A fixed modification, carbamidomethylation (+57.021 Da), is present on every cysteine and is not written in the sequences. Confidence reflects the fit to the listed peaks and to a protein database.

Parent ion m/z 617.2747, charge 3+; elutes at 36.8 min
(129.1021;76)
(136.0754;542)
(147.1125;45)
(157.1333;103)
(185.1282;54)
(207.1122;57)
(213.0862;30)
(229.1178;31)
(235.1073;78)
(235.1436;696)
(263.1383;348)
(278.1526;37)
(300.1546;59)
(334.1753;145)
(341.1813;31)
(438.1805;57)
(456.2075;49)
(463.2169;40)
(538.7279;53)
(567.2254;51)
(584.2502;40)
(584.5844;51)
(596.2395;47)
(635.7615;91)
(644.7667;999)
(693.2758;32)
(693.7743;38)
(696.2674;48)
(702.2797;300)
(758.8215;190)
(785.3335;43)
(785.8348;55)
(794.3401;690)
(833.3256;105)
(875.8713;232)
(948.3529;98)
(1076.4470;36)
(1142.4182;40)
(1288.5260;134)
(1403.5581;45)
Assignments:
- y_1, 147.1125
- y_2, 278.1526
- y_3, 438.1805
- y_4, 567.2254
- y_5, 696.2674
- y_6, 833.3256
- y_7, 948.3529
- y_8, 1076.4470
- y_8²⁺, 538.7279
- y_9²⁺, 596.2395
- y_10, 1288.5260
- y_10²⁺, 644.7667
- y_11, 1403.5581
- y_11²⁺, 702.2797
- y_12²⁺, 758.8215
- y_13²⁺, 794.3401
- y_14²⁺, 875.8713
- y_14³⁺, 584.2502
- b_2, 263.1383
- b_3, 334.1753
- y_1-H2O, 129.1021
- y_10-H2O²⁺, 635.7615
- y_11-H2O²⁺, 693.2758
- y_13-H2O²⁺, 785.3335
- y_13-NH3²⁺, 785.8348
- a_2, 235.1436
- internal AI-CO, 157.1333
- internal AI, 185.1282
- internal YA-CO, 207.1122
- internal DP, 213.0862
- internal ID, 229.1178
- internal YA, 235.1073
- internal AID, 300.1546
- internal PDK, 341.1813
- internal DPDK, 456.2075
- internal YAID, 463.2169
- imm Y, 136.0754
- y_14³⁺ iso1, 584.5844
- y_11-H2O²⁺ iso1, 693.7743
Candidate sequences:
- VYAIDPDKDHEECMK (confidence 0.99)
Modified residues: only the fixed ones | Chemical formula: C78H120N20O28S2 | Precursor error: +0.0 ppm | Intensity explained: 99% | Bond coverage: 14 of 14 | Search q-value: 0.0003 | Protein match: pH-responsive protein 1 (PHR1, P43076) | Location: 99-113 | Protein's organism: Candida albicans | Residues whose order the peaks leave open: none

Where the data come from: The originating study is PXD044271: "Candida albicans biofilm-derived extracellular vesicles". The sample analysed here came from Candida albicans. Sample conditions: strain: SC5314; material: biofilm-derived extracellular vesicles; medium: RPMI 1640 with HEPES; time: 48 h biofilm growth. Cleaved with trypsin. The measurements were made on Q Exactive HF.